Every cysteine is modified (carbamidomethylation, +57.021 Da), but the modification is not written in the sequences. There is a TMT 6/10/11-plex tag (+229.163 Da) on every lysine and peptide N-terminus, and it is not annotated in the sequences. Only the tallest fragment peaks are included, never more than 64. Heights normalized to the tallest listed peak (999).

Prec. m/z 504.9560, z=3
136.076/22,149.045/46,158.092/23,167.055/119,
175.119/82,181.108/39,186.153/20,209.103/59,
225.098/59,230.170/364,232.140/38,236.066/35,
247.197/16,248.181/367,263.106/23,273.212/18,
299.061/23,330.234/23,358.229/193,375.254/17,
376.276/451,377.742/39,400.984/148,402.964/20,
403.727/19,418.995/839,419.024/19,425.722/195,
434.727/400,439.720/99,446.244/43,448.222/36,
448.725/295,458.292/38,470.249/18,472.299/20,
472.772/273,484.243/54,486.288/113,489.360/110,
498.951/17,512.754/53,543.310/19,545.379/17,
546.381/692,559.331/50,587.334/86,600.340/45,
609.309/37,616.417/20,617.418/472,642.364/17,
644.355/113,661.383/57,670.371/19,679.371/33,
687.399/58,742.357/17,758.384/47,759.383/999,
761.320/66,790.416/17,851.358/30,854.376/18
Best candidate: QQTGDHAGIK
Conf.: 0.99
Formula: C59[13C]8H111N17[15N]2O20
Calculated monoisotopic mass: 1511.8462 Da
Error: -0.0 ppm
Share of listed intensity explained: 55%
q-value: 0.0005
Source protein: Stimulator of interferon genes protein (STING1, Q86WV6)
Location: 227-236
Specificity: one end was not made by the enzyme
Stretches of unproven order: none
Peak annotations:
181.108,internal HA-28
209.103,internal HA
230.170,whole tag
330.234,a1
358.229,b1
376.276,y1
377.742,y5^2
439.720,b6-18^2
448.725,b6^2
458.292,a2
484.243,b7^2
486.288,b2
489.360,y2
498.951,p-18^3
512.754,b8^2
546.381,y3
587.334,b3
617.418,y4
644.355,b4
742.357,b5-17
759.383,b5

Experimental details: Biological source: Homo sapiens. The enzyme used for digestion was trypsin. The instrument was Q Exactive, and the fragmentation method was HCD.